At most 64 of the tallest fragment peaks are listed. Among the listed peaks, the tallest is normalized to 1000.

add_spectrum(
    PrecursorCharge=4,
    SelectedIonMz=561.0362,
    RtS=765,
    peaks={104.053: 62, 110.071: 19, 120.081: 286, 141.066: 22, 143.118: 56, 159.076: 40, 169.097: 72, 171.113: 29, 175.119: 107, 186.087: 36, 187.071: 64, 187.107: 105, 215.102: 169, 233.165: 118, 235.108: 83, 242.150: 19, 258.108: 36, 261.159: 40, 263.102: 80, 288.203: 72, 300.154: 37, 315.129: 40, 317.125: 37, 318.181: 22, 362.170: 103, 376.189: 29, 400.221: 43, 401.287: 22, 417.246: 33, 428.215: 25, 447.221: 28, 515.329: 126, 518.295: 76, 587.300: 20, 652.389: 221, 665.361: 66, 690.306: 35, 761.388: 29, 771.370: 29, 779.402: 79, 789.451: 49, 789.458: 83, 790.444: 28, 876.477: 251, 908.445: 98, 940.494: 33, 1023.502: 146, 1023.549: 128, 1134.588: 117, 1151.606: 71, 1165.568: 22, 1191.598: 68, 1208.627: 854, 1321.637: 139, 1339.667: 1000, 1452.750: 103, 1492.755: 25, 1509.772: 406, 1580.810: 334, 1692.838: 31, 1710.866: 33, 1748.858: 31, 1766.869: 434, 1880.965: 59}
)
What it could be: {"VDFLGEAGIMGQFSHHNIIR": 0.99}
Monoisotopic mass: 2240.1161 Da; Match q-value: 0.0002; Neutral mass: 2240.116 Da
Ion assignments:
- immonium M, 104.053
- immonium H, 110.071
- immonium F, 120.081
- int(LG-CO), 143.118
- int(GE-CO), 159.076
- int(LG), 171.113
- y1, 175.119
- int(GQ), 186.087
- int(GE), 187.071
- a2, 187.107
- b2, 215.102
- int(FL-CO), 233.165
- int(FS), 235.108
- int(AGI), 242.150
- int(GEA), 258.108
- int(FL), 261.159
- int(DF), 263.102
- y2, 288.203
- int(LGE), 300.154
- int(GEAG), 315.129
- int(MGQ), 317.125
- y5-NH3^2, 318.181
- b3, 362.170
- int(DFL), 376.189
- y3, 401.287
- int(FLGE), 447.221
- y4, 515.329
- y5, 652.389
- b8-H2O, 771.370
- y6, 789.451
- y7, 876.477
- y8, 1023.549
- y9-NH3, 1134.588
- y9, 1151.606
- y10-NH3, 1191.598
- y10, 1208.627
- y11, 1339.667
- y12, 1452.750
- y13-NH3, 1492.755
- y13, 1509.772
- y14, 1580.810
- y15-NH3, 1692.838
- y16-H2O, 1748.858
- y16, 1766.869

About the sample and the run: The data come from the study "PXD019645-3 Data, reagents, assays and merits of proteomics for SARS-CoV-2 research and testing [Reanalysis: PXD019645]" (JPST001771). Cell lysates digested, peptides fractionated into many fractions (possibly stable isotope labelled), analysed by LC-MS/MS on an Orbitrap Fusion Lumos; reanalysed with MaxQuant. The sample: material: cells. Digested with trypsin. Instrument of acquisition: Orbitrap Fusion Lumos.